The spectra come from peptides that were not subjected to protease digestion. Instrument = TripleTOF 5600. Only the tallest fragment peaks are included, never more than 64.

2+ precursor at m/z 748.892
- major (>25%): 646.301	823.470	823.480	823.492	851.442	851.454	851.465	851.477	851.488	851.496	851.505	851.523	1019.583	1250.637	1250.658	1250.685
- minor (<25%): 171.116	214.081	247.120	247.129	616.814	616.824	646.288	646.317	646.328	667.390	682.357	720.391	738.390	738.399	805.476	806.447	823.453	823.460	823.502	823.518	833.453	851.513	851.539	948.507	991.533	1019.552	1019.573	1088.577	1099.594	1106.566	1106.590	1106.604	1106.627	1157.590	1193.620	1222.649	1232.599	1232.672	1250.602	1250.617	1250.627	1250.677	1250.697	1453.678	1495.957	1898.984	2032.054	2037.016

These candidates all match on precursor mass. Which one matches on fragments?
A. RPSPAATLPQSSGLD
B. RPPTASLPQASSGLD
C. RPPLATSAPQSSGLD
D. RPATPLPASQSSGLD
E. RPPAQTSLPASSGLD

Candidate E. Matched b and y fragment ions: 6 for A, 7 for B, 6 for C, 6 for D and 10 for E.

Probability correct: 0.99
Fragment annotation:
- 247.129: y2
- 616.824: b13-H2O^2
- 646.301: y7
- 682.357: b14^2
- 720.391: b7-H2O
- 738.390: b7
- 823.480: a8
- 833.453: b8-H2O
- 851.477: b8
- 948.507: b9
- 1019.573: b10
- 1088.577: b11-H2O
- 1106.590: b11
- 1193.620: b12
- 1222.649: a13
- 1232.672: b13-H2O
- 1250.658: b13